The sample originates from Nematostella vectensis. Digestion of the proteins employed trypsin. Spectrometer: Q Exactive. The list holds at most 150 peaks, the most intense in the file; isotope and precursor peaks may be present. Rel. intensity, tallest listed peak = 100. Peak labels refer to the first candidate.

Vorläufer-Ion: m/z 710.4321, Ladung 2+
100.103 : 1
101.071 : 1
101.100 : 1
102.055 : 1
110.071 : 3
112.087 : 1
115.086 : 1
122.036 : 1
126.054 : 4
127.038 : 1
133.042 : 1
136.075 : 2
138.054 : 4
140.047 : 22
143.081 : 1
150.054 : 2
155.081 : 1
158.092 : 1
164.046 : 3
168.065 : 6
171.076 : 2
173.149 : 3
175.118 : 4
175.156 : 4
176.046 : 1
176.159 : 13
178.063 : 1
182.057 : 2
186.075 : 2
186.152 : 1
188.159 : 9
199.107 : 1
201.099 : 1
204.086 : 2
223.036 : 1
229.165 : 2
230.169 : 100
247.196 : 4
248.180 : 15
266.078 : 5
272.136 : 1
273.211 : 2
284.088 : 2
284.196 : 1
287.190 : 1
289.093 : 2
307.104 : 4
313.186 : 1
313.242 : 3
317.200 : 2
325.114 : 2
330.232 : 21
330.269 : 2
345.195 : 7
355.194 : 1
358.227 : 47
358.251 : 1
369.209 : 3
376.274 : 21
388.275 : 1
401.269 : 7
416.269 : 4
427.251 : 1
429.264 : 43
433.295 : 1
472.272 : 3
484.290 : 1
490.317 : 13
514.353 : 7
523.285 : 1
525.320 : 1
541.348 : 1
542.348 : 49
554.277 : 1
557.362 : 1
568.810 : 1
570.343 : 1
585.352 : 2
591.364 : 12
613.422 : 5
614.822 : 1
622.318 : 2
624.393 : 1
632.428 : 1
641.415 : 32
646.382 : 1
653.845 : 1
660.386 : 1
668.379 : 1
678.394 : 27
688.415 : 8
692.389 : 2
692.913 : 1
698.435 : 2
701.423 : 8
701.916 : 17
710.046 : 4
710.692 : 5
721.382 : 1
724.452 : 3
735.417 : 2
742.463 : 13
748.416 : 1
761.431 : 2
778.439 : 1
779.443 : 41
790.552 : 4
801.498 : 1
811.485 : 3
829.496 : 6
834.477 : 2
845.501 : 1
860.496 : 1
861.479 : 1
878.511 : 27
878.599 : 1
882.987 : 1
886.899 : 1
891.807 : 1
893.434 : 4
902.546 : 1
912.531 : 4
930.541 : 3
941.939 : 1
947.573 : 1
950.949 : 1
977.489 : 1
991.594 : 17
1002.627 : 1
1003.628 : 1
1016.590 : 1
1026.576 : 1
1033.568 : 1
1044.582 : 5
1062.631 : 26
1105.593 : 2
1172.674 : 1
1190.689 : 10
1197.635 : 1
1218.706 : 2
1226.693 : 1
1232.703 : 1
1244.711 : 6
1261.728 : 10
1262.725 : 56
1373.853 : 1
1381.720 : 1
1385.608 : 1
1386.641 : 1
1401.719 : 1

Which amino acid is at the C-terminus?
That is lysine (K).

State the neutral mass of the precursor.
1418.850 Da [(m/z − 1.00728) × 2].

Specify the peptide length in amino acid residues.
Number of residues: 9.

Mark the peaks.
376.274 is y1, 490.317 is y2, 591.364 is y3, 678.394 is y4, 779.443 is y5, 878.511 is y6, 991.594 is y7, 1062.631 is y8, 358.227 is b1, 429.264 is b2, 542.348 is b3, 641.415 is b4, 742.463 is b5, 829.496 is b6, 930.541 is b7, 1044.582 is b8, 660.386 is y4-H2O, 761.431 is y5-H2O, 860.496 is y6-H2O, 861.479 is y6-NH3, 525.320 is b3-NH3, 624.393 is b4-NH3, 724.452 is b5-H2O, 811.485 is b6-H2O, 912.531 is b7-H2O, 1026.576 is b8-H2O, 330.232 is a1, 401.269 is a2, 514.353 is a3, 613.422 is a4, 801.498 is a6, 902.546 is a7, 1016.590 is a8, 701.423 is p-H2O 2+, 701.916 is p-NH3 2+, 284.196 is int(ALV), 101.071 is imm(Q), 230.169 is intact tag

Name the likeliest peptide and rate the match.
1) (+229.16)-QALVTSTNK(+229.16): high

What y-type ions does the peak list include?
y1, y2, y3, y4, y5, y6, y7 and y8.

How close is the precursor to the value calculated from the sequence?
m/z (calc) = 710.4322; error = -0.2 ppm.

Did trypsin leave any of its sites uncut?
The peptide contains none.